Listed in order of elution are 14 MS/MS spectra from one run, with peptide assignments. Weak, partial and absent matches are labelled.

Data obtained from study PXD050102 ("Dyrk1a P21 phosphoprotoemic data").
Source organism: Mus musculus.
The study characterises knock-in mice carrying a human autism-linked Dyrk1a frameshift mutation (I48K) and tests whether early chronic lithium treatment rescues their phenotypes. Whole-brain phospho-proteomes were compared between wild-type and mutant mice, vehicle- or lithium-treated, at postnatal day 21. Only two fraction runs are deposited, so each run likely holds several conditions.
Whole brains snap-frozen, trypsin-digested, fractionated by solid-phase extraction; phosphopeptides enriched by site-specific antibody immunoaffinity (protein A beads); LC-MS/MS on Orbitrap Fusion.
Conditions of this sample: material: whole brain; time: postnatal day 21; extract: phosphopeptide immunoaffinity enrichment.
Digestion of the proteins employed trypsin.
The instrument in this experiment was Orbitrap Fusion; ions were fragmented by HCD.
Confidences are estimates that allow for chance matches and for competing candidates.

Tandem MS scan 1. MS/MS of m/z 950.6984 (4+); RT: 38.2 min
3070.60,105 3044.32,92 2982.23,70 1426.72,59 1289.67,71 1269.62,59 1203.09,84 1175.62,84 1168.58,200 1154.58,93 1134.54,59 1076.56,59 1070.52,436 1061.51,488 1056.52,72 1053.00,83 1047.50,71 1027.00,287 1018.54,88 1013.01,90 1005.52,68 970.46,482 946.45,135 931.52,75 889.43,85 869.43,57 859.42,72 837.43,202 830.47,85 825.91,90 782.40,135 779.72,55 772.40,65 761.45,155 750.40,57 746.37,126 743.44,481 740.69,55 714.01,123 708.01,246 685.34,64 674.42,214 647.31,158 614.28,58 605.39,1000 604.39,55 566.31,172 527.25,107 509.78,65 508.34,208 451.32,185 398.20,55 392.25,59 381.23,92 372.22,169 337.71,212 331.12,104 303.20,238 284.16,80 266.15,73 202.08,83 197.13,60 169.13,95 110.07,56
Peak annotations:
110.07,imm H
169.13,int. PV-CO
197.13,int. PV
202.08,int. SN
266.15,int. SPV-H2O
284.16,int. SPV
303.20,y3++
331.12,int. SNE
337.71,y4-H3PO4++
381.23,y5-H3PO4++
392.25,b1
398.20,int. PVSN
451.32,y1
508.34,y2
527.25,int. PVSNE
566.31,b3
605.39,y3
614.28,int. PVSNES
647.31,b17+++
674.42,y4-H3PO4
714.01,b19+++
746.37,b20+++
750.40,b5
761.45,y5-H3PO4
772.40,y4
782.40,b13++
825.91,b14++
837.43,b6
859.42,y5
869.43,b15++
889.43,b24+++
946.45,y6
970.46,b17++
1005.52,b8
1027.00,b18++
1047.50,y7
1061.51,b19-H2O++
1070.52,b19++
1076.56,b9
1134.54,y8
1168.58,b21++
1175.62,b10
1203.09,b22-H2O++
1289.67,b11
1426.72,b12
Assignment: (+304.21)-SSSPSSPAAVNHHSSSDISPVSNESTSSS(+79.97)PGK(+304.21)
Confidence in the match: confident
Elemental formula: C141[13C]14H250N41[15N]4O63P
Mass error: -4.9 ppm
Measured neutral mass: 3798.764 Da

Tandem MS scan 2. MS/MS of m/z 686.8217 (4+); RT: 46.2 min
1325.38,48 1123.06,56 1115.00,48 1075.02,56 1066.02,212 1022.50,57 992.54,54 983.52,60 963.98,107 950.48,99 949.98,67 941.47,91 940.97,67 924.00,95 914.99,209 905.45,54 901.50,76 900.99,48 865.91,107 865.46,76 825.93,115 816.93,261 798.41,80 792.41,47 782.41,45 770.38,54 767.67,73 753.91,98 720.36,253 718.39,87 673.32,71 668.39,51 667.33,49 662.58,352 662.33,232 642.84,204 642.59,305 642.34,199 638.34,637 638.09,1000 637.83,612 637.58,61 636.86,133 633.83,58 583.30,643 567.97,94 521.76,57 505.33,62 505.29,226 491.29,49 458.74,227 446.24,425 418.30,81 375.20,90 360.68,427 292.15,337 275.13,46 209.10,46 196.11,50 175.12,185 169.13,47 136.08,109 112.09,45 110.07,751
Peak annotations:
110.07,imm H
112.09,imm R-NH3
136.08,imm Y
175.12,y1
209.10,int. HA
275.13,int. HH
292.15,y5++
360.68,y6++
375.20,y3
418.30,b1
446.24,y4
458.74,y8++
505.29,b7++
505.33,b2
521.76,y10-H3PO4++
583.30,y5
636.86,b10-H3PO4++
662.33,parent-H3PO4++++
662.58,parent-H3PO4++++ 13C
668.39,b3
718.39,b11-H3PO4++
720.36,y6
753.91,b12-H3PO4++
782.41,b13-H3PO4++
865.91,b14-H3PO4++
963.98,b16-H3PO4++
992.54,b7-NH3
1115.00,y21-H3PO4++
Assignment: (+304.21)-LSYAGGRPPS(+79.97)YAGS(+79.97)PVHHAAER
Confidence in the match: confident
Elemental formula: C108[13C]7H177N33[15N]2O39P2
Mass error: -0.6 ppm
Measured neutral mass: 2743.258 Da

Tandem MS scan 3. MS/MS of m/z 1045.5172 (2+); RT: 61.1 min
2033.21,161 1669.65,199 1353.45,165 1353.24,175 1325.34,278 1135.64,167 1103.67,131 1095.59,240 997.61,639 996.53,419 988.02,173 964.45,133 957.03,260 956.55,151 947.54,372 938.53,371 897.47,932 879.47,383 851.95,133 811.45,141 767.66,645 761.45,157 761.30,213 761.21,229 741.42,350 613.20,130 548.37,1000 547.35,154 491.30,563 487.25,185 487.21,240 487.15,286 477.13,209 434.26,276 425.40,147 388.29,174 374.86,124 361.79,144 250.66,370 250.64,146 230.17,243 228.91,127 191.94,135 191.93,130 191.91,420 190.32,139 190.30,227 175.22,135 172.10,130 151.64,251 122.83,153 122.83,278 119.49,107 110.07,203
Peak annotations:
110.07,imm H
434.26,b1
547.35,b2
548.37,y2
741.42,b4
897.47,b6-H3PO4
996.53,parent-H3PO4++
997.61,y7-H3PO4
1095.59,y7
Assignment: (+304.21)-EIGHSS(+79.97)PPSVS(+79.97)PK(+304.21)
Confidence in the match: leaning
Could also be: (+304.21)-EIGHS(+79.97)SPPSVS(+79.97)PK(+304.21) - doubtful
Too few site-determining ions to place the modification firmly.
Measured neutral mass: 2089.020 Da

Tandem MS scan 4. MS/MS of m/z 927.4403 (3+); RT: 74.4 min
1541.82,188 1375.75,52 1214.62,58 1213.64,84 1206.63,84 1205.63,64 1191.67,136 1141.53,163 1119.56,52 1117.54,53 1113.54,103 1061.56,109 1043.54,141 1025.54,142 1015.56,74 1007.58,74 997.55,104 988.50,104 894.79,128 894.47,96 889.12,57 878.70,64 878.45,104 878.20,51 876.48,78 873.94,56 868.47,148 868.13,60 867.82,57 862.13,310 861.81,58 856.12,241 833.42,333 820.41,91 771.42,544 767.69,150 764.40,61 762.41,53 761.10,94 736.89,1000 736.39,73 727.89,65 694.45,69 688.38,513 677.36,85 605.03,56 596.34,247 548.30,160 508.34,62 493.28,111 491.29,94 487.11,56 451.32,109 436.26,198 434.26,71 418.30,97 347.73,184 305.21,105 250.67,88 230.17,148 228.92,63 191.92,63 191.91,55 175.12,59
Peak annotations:
175.12,y1
305.21,whole tag
347.73,y3++
436.26,b1
493.28,b2
596.34,y8++
677.36,b4
688.38,y10++
694.45,y3
764.40,b5
771.42,y12-H3PO4++
820.41,y12++
833.42,b6-H3PO4
876.48,y14-H3PO4++
894.79,parent-H3PO4+++
1007.58,y6
1043.54,b8-H3PO4
1113.54,a8
1141.53,b8
1191.67,y8
1375.75,y10
1541.82,y12-H3PO4
Assignment: (+304.21)-MGPSSS(+79.97)PIPS(+79.97)PSPSPTDSK(+304.21)R
Confidence in the match: fairly confident
Elemental formula: C100[13C]14H190N26[15N]4O43P2S
Mass error: -5.7 ppm
Measured neutral mass: 2779.299 Da

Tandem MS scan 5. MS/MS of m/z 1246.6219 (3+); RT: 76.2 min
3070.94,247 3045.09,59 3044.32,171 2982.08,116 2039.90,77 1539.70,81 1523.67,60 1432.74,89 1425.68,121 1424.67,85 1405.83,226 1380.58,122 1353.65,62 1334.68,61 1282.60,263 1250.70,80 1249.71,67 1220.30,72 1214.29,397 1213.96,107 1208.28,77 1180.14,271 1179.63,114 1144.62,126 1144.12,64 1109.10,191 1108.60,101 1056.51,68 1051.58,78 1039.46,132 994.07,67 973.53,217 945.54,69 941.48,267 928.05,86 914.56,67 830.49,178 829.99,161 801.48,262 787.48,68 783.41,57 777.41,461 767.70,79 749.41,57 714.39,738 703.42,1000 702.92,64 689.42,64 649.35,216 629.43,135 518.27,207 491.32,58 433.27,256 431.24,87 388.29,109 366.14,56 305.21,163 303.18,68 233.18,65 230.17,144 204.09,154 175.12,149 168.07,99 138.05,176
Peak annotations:
175.12,y1
303.18,y2
305.21,whole tag
431.24,y3
433.27,b1
518.27,y4
629.43,int. PVK(+304.21)
649.35,b3
703.42,b7++
714.39,y6
749.41,a4
777.41,b4
783.41,y7-H3PO4
801.48,b9++
829.99,b10++
830.49,b10++ 13C
928.05,b12++
941.48,y9-H3PO4
945.54,a6
973.53,b6
1039.46,y9
1056.51,y10-H3PO4
1108.60,b15++
1109.10,b15++ 13C
1144.12,b16++
1144.62,b16++ 13C
1179.63,b17++
1180.14,b17++ 13C
1213.96,parent-H3PO4+++
1214.29,parent-H3PO4+++ 13C
1282.60,y12-H3PO4
1353.65,y13-H3PO4
1380.58,y12
1405.83,b7
1424.67,y14-H3PO4
1425.68,y14-H3PO4 13C
1539.70,y15-H3PO4
Assignment: (+304.21)-QSEQPVK(+304.21)PVGPVMDDAAPEDSAS(+79.97)PVSQQR
Confidence in the match: confident
Elemental formula: C143[13C]14H256N39[15N]4O57PS
Mass error: +4.7 ppm
Measured neutral mass: 3736.844 Da

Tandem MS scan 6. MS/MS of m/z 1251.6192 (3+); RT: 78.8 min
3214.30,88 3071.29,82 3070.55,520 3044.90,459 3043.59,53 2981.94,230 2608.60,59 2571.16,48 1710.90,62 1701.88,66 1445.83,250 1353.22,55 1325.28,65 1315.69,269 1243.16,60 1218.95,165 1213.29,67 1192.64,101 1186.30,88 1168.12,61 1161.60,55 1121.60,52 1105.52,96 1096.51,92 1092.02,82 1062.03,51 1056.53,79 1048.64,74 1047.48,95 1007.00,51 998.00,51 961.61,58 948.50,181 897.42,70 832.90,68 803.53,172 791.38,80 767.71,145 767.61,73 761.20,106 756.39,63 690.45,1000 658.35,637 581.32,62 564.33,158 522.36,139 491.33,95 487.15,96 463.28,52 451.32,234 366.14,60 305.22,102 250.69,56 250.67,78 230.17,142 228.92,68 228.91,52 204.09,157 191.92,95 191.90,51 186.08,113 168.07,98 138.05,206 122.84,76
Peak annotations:
305.22,whole tag
451.32,y1
463.28,b2
522.36,y2
564.33,b3
581.32,b9++
658.35,b11-H3PO4++
690.45,y4
791.38,b13++
803.53,y5
832.90,b14-H3PO4++
897.42,b15-H3PO4++
948.50,b7
961.61,y7
1048.64,y8
1105.52,b19-H3PO4++
1121.60,y20-H3PO4++
1161.60,b9
1218.95,parent-H3PO4+++
1315.69,b11-H3PO4
1445.83,y12
Assignment: (+304.21)-SATPATDGRAT(+79.97)PAT(+79.97)EESTVPATQSSALPAAK(+304.21)
Confidence in the match: confident
Elemental formula: C140[13C]14H258N38[15N]4O61P2
Mass error: +4.1 ppm
Measured neutral mass: 3751.836 Da

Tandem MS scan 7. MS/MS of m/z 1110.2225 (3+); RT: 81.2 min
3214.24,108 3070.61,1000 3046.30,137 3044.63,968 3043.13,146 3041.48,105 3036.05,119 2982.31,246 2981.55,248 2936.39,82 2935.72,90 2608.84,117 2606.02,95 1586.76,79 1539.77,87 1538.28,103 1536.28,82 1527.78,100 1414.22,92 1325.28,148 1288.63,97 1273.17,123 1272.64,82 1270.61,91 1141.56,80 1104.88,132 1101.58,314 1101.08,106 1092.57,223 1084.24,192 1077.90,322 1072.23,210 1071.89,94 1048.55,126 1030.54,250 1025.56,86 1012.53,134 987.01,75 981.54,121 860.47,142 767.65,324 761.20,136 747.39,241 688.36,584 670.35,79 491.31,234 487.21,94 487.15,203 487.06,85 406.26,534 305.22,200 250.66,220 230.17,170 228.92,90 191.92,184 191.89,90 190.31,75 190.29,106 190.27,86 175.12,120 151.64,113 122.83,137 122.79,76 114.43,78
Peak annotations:
175.12,y1
305.22,whole tag
406.26,b1
670.35,y6-H2O
688.36,y6
747.39,b4
860.47,b5
981.54,b13++
1030.54,b7-H2O
1048.55,b7
1101.08,b15-H2O++
Assignment: (+304.21)-TPEDISTPPEGTK(+304.21)PC(+57.02)LQT(+79.97)PVTSER
Confidence in the match: fairly confident
Elemental formula: C127[13C]14H233N32[15N]4O51PS
Mass error: -2.9 ppm
Measured neutral mass: 3327.646 Da

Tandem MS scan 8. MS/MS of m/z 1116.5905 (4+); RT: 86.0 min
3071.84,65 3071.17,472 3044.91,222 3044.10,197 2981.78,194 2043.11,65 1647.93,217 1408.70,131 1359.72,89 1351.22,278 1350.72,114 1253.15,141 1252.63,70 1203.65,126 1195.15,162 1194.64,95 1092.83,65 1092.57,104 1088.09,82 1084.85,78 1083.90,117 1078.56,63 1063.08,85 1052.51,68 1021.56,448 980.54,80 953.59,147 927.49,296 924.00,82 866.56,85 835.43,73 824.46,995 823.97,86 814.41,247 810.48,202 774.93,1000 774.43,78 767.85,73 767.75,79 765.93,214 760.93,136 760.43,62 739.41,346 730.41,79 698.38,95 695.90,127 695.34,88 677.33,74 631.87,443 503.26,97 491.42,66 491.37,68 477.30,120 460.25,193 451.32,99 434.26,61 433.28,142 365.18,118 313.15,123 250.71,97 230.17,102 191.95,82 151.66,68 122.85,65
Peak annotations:
313.15,int. PNT
434.26,b1
460.25,y4
477.30,b3++
631.87,b6++
695.90,b7++
730.41,b8-H2O++
739.41,b8++
765.93,b9-H2O++
774.93,b9++
814.41,y7
824.46,b10++
835.43,y19+++
866.56,b2
927.49,y8
953.59,b3
980.54,b13++
1021.56,y15++
1063.08,y16-H3PO4++
1203.65,y19-H3PO4++
1252.63,y19++
1359.72,y22-H3PO4++
1408.70,y22++
1647.93,b10
Assignment: (+304.21)-EK(+304.21)SPPDQSAVPNTPPST(+79.97)PVK(+304.21)LEEDLPQEPTSR
Confidence in the match: fairly confident
Elemental formula: C173[13C]21H316N43[15N]6O67P
Mass error: +5.3 ppm
Measured neutral mass: 4462.333 Da

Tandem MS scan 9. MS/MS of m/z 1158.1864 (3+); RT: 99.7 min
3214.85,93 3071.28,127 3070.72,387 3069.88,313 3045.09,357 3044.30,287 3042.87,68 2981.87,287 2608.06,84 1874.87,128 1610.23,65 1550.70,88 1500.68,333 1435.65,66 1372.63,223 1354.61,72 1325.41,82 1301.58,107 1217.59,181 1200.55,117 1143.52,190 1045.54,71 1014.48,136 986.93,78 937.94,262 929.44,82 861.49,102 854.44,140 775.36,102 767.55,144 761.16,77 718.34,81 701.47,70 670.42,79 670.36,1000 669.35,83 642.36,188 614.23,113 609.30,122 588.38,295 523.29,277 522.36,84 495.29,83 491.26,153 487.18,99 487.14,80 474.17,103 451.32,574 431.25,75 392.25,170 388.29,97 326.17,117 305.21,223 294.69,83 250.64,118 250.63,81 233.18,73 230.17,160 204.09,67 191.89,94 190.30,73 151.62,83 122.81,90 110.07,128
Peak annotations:
110.07,imm H
294.69,y2++
305.21,whole tag
326.17,int. PLD
392.25,b1
431.25,y4++
451.32,y1
474.17,int. PSC(+57.02)E
495.29,a2
523.29,b2
588.38,y2
609.30,y8-H3PO4++
642.36,a3
670.36,b3
701.47,y3
718.34,y10-H3PO4++
775.36,y11-H3PO4++
854.44,b5
861.49,y4
937.94,y14-H3PO4++
986.93,y14++
1014.48,b6
1045.54,y6-H3PO4
1143.52,b7
1200.55,b8
1217.59,y8-H3PO4
1301.58,b9
1354.61,b10-H2O
1372.63,b10
1435.65,y10-H3PO4
1500.68,b11
1874.87,y14-H3PO4
Assignment: (+304.21)-SMFPSC(+57.02)EGTAQPLDNSMGDS(+79.97)DC(+57.02)LHK(+304.21)
Confidence in the match: confident
Elemental formula: C128[13C]14H225N34[15N]4O52PS4
Mass error: +7.8 ppm
Measured neutral mass: 3471.537 Da

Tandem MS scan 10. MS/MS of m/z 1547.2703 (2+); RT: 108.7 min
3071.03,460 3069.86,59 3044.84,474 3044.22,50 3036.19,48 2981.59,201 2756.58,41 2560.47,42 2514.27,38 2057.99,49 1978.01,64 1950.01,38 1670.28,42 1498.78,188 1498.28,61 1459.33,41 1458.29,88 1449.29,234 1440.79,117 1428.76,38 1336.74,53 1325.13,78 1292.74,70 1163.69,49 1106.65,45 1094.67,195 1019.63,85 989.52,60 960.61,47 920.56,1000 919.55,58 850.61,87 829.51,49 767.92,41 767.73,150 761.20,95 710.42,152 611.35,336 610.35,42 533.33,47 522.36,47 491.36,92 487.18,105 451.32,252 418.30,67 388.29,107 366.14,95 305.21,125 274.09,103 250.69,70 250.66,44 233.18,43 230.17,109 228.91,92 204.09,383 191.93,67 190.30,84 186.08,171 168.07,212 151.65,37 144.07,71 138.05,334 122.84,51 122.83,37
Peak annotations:
305.21,whole tag
418.30,b1
451.32,y1
611.35,y2
710.42,y3
850.61,b2
920.56,y5
1019.63,y6
1094.67,b4
1106.65,y7
1163.69,b5-H3PO4
1292.74,b6-H3PO4
1336.74,y9
1498.28,parent-H3PO4++
1498.78,parent-H3PO4++ 13C
Assignment: (+304.21)-LK(+304.21)EDS(+79.97)EAES(+79.97)TESVPLVC(+57.02)K(+304.21)
Confidence in the match: fairly confident
Elemental formula: C108[13C]21H218N24[15N]6O49P2S
Mass error: +1.6 ppm
Measured neutral mass: 3092.526 Da

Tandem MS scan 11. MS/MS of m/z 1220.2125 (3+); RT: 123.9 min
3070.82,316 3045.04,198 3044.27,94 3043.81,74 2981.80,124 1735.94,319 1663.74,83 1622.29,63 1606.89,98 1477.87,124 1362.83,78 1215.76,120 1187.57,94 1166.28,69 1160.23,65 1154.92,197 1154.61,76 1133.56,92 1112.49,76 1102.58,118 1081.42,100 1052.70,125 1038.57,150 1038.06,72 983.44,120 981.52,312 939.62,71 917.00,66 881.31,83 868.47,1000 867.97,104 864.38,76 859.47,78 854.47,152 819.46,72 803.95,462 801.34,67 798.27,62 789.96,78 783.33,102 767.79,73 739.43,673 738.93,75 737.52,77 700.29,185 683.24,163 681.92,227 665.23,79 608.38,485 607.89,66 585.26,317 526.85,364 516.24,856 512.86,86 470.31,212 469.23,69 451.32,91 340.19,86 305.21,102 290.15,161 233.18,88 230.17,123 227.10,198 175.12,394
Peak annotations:
175.12,y1
227.10,int. EP
290.15,y2
305.21,whole tag
340.19,int. PEL
469.23,int. EPEL
470.31,b3++
516.24,y4
526.85,b4++
585.26,y5-H3PO4
608.38,b5++
665.23,y5-H2O
681.92,b6++
683.24,y5
700.29,y6-H3PO4
737.52,b1
739.43,b7++
798.27,y6
801.34,y7-H3PO4
803.95,b8++
859.47,b9-H2O++
868.47,b9++
881.31,y7-H2O
917.00,b10++
939.62,b3
981.52,b11++
1038.06,b12++
1038.57,b12++ 13C
1052.70,b4
1081.42,y9-H3PO4
1102.58,b13++
1215.76,b5
1362.83,b6
1477.87,b7
1606.89,b8
1735.94,b9
Assignment: (+304.21)-K(+304.21)TTLYFDEEPELEM(+15.99)ES(+79.97)LTDS(+79.97)PEDR
Confidence in the match: leaning
Could also be: (+304.21)-K(+304.21)TTLYFDEEPELEM(+15.99)ESLT(+79.97)DS(+79.97)PEDR - doubtful
Too few site-determining ions to place the modification firmly.
Measured neutral mass: 3657.616 Da

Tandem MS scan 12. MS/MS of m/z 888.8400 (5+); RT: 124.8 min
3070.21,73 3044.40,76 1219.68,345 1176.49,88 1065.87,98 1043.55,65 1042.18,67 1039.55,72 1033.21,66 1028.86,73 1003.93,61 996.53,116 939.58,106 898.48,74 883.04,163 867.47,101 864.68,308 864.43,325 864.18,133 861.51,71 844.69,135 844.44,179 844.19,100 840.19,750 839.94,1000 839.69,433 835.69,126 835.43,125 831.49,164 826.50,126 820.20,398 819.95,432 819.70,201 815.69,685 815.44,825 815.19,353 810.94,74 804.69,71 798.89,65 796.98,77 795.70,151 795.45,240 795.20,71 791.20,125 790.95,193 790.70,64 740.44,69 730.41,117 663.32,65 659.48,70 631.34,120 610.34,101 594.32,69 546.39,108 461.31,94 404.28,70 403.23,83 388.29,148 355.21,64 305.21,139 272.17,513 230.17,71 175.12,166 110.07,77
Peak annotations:
110.07,imm H
175.12,y1
305.21,whole tag
403.23,y3
594.32,b3-H3PO4
610.34,y11++
631.34,y5
730.41,y6
826.50,y12++
867.47,y7
883.04,y13++
939.58,y14++
1003.93,b14-H3PO4++
1176.49,b17-H3PO4++
1219.68,y11
Assignment: (+304.21)-GS(+79.97)YM(+15.99)EVEDNRS(+79.97)QVETEDLILK(+304.21)PGVVHVIDIDR
Confidence in the match: tentative
Could also be: (+304.21)-GS(+79.97)Y(+79.97)M(+15.99)EVEDNRSQVETEDLILK(+304.21)PGVVHVIDIDR - doubtful; (+304.21)-GS(+79.97)YM(+15.99)EVEDNRSQVET(+79.97)EDLILK(+304.21)PGVVHVIDIDR - doubtful
Too few site-determining ions to place the modification firmly.
Measured neutral mass: 4439.164 Da

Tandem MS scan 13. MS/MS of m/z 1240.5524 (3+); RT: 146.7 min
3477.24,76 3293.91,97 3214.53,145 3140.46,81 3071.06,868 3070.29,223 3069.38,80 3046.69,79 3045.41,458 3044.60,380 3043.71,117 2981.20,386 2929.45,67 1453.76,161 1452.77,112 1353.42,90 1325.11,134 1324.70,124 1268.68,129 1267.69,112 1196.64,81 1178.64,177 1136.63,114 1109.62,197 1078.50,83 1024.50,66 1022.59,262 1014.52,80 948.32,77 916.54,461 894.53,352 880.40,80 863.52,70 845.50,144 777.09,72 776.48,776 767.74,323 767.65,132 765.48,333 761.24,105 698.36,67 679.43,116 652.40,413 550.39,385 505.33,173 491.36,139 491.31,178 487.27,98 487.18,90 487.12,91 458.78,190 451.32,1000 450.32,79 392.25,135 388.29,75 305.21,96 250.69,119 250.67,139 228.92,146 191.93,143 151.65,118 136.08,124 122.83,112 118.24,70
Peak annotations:
136.08,imm Y
305.21,whole tag
392.25,b1
451.32,y1
458.78,y6-H3PO4++
505.33,b2
550.39,y2
652.40,b3
679.43,y3
765.48,b4
776.48,y4
845.50,y5-H3PO4
894.53,b5
916.54,y6-H3PO4
1014.52,y6
1022.59,b6
1109.62,b7
1136.63,y8-H3PO4
1178.64,b8-H2O
1196.64,b8
1267.69,b9
1324.70,b10
1452.77,b11
Assignment: (+304.21)-SLFLEQSSAGQYTNS(+79.97)DEEDGYAS(+79.97)PEVK(+304.21)
Confidence in the match: tentative
Could also be: (+304.21)-SLFLEQSSAGQYT(+79.97)NSDEEDGYAS(+79.97)PEVK(+304.21) - doubtful; (+304.21)-SLFLEQSSAGQY(+79.97)TNSDEEDGYAS(+79.97)PEVK(+304.21) - doubtful
Too few site-determining ions to place the modification firmly.
Measured neutral mass: 3718.635 Da

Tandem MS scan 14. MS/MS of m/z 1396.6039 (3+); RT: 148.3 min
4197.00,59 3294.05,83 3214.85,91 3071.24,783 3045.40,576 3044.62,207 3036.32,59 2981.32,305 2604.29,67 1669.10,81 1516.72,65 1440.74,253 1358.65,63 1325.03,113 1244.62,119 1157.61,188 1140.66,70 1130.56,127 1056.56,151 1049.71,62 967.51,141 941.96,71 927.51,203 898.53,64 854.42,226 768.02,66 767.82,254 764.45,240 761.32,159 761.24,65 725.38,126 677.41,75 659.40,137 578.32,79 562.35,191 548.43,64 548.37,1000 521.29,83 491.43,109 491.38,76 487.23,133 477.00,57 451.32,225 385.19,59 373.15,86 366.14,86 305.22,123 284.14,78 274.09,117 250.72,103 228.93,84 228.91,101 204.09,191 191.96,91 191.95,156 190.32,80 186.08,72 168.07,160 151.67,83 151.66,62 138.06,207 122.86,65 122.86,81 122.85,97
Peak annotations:
305.22,whole tag
373.15,int. PQM(+15.99)
385.19,int. PWT
451.32,y1
521.29,b2
548.37,y2
578.32,b3
659.40,y3-H2O
677.41,y3
725.38,b4
764.45,y4
854.42,b5
927.51,y5
967.51,b6
1056.56,y6
1130.56,b7
1157.61,y7
1244.62,b8
1358.65,b9
1440.74,y9
1516.72,b11
Assignment: (+304.21)-SEGFELYNNSAQNGS(+79.97)PES(+79.97)PQM(+15.99)PWTEYSEPK(+304.21)
Confidence in the match: fairly confident
Elemental formula: C164[13C]14H263N39[15N]4O67P2S
Mass error: -3.4 ppm
Measured neutral mass: 4186.790 Da